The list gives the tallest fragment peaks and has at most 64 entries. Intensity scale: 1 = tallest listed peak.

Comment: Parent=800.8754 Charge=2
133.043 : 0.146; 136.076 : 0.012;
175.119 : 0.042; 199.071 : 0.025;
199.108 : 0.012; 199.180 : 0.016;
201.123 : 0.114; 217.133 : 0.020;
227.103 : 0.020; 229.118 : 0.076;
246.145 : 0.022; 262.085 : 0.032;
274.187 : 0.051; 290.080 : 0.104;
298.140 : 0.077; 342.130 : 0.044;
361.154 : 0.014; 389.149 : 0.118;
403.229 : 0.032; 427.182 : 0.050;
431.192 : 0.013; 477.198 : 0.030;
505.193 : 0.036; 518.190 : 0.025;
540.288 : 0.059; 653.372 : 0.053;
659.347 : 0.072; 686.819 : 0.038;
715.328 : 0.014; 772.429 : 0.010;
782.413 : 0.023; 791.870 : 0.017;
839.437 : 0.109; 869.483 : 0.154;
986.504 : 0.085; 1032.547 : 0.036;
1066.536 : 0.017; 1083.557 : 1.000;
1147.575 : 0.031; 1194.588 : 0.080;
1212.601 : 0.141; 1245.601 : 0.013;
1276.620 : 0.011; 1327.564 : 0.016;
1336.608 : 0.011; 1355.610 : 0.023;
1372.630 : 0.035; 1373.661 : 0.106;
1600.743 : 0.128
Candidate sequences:
  DLC[Carbamidomethyl]EPFGELHEVR: 50%
  DLC[Carbamidomethyl]EPFGEIHEVR: 50%
Leucine and isoleucine cannot be told apart here.
Assignments, taking the likeliest candidate:
y(1)	175.119
y(2)	274.187
y(3)	403.229
y(4)	540.288
y(5)	653.372
y(6)	782.413
y(7)	839.437
y(8)	986.504
y(9)	1083.557
y(10)	1212.601
y(11)	1372.630
y(11)(2+)	686.819
b(2)	229.118
b(3)	389.149
b(4)	518.190
b(11)	1327.564
y(9)-NH3	1066.536
y(10)-H2O	1194.588
y(11)-NH3	1355.610
a(2)	201.123
a(3)	361.154
parent-H2O(2+)	791.870
parent	1600.743
int EP-CO	199.108
int EP	227.103
int C[Carbamidomethyl]E-CO	262.085
int C[Carbamidomethyl]E	290.080
int EPFG	431.192
immonium C(cam)	133.043

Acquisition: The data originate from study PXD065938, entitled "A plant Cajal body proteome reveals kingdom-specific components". Sample from Nicotiana benthamiana. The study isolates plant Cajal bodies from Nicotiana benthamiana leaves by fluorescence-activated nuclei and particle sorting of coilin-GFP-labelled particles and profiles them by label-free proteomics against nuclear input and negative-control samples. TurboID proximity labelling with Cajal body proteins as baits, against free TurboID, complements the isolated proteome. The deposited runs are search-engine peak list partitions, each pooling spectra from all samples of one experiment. Experimental condition: material: leaf nuclear fractions and isolated Cajal bodies; extract: fluorescence-activated sorted nuclei and particles, crosslink reversed; method: label-free, Orbitrap Exploris 480, top20 HCD; pooled peak list. Digest: trypsin. Multiply charged fragments may be listed at their singly charged m/z, since the data were charge-deconvoluted.